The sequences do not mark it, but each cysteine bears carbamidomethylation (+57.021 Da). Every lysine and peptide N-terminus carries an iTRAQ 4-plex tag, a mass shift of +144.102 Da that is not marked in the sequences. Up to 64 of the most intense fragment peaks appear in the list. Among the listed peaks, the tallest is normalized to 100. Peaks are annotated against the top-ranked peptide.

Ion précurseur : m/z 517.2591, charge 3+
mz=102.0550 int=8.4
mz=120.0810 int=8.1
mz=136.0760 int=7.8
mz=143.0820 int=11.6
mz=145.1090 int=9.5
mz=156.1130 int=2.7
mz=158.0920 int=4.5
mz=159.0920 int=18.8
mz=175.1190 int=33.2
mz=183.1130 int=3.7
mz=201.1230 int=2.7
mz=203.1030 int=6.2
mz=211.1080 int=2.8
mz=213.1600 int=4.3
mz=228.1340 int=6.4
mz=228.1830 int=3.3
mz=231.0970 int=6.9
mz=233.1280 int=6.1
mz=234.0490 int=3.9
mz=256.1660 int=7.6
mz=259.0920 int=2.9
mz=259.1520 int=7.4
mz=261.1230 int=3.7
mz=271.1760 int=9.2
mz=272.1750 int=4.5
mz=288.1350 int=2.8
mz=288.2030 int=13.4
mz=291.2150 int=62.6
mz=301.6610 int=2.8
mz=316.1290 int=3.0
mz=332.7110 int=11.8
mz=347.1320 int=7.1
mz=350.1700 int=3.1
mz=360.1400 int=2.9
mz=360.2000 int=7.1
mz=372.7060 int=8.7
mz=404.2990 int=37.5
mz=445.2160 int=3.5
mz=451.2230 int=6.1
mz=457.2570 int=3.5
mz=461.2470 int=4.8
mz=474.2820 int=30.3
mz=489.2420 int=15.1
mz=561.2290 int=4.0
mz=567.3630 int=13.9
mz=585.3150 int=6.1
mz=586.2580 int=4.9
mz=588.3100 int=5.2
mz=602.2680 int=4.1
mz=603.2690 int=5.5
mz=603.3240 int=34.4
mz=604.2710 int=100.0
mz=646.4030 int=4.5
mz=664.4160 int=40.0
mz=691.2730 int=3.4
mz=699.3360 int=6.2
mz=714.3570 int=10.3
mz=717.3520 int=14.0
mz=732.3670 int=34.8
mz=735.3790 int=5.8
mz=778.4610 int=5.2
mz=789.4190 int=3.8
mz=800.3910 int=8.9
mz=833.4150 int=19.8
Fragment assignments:
- 175.1190: y1 +R
- 288.2030: y2 +L
- 474.2820: y3 +W
- 603.3240: y4 +E
- 732.3670: y5 +E
- 833.4150: y6 +T
- 259.1520: b1 +N
- 360.2000: b2 +T
- 489.2420: b3 +E
- 604.2710: b4 +D
- 717.3520: b5 +L
- 158.0920: y1-NH3
- 271.1760: y2-NH3
- 457.2570: y3-NH3
- 585.3150: y4-H2O
- 714.3570: y5-H2O
- 586.2580: b4-H2O
- 699.3360: b5-H2O
- 800.3910: b6-H2O
- 461.2470: a3
- 203.1030: TE-CO internal
- 231.0970: TE internal
- 259.0920: EE internal
- 288.1350: EW-CO internal
- 316.1290: EW internal
- 360.1400: TEE internal
- 102.0550: E immonium
- 159.0920: W immonium
- 145.1090: whole tag
Proposed sequence: NTEDLTEEWLR
Posterior probability: 0.99
Mods: only the fixed ones | Formula: C64[13C]3H104N17[15N]O24 | Monoisotopic mass: 1548.7542 Da | Precursor mass error: +0.8 ppm | Cleavages seen: 10 of 10 | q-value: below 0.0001 | From protein: Glia maturation factor beta (Gmfb, Q9CQI3) | Location: 125-135 | Stretches of unproven order: none

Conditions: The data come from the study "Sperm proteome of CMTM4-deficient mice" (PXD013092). Sample from Mus musculus. Sample details: material: sperm; itraq mix: Cmtm4 knockout and wild type. Protease for the digest: trypsin. Spectra were acquired on Q Exactive.